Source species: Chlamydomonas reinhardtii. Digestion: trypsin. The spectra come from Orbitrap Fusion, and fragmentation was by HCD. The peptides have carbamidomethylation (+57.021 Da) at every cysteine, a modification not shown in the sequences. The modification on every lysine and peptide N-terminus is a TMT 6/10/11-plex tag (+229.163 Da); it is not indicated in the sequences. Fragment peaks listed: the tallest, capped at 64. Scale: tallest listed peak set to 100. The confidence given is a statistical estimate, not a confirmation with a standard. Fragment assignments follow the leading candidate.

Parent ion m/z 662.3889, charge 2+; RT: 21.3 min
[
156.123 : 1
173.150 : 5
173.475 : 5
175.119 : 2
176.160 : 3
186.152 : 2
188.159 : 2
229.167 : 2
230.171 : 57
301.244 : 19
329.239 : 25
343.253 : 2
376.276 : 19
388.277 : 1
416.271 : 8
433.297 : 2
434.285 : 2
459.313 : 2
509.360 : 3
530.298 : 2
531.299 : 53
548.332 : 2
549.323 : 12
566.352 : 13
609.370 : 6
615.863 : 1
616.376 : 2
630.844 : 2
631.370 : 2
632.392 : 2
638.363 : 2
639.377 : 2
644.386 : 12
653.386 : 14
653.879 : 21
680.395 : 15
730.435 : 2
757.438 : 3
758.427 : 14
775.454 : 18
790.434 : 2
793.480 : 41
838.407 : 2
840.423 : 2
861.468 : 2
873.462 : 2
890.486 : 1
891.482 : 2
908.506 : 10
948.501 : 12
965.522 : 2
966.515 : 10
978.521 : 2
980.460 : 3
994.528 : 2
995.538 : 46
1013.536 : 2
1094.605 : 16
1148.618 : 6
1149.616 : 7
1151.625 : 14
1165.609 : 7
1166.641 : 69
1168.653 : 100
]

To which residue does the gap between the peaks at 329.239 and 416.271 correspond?
With a residue mass of 87.032, serine (S) matches the gap of 87.032.

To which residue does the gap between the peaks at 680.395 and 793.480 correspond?
Here the gap is 113.085, a match for leucine or isoleucine (L/I) with its residue mass of 113.084.

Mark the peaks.
230.171 intact tag, 301.244 a1+, 329.239 b1+, 376.276 y1+, 388.277 a2+, 416.271 b2+, 531.299 b3+, 549.323 y2-NH3+, 566.352 y2+, 644.386 b4+, 653.386 prec-H2O++, 653.879 prec-NH3++, 680.395 y3+, 730.435 a5+, 758.427 b5+, 793.480 y4+, 891.482 y5-NH3+, 908.506 y5+, 948.501 b6+, 978.521 y6-NH3+, 995.538 y6+

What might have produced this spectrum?
VSDLNW[Trp->Kynurenin]K, probability 90%

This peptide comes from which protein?
Pherophorin domain-containing protein (CHLRE_05g238650v5, A0A2K3DT03), residues 502 to 508 (not unique: other genes encoding it, 1).

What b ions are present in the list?
b1, b2, b3, b4, b5 and b6.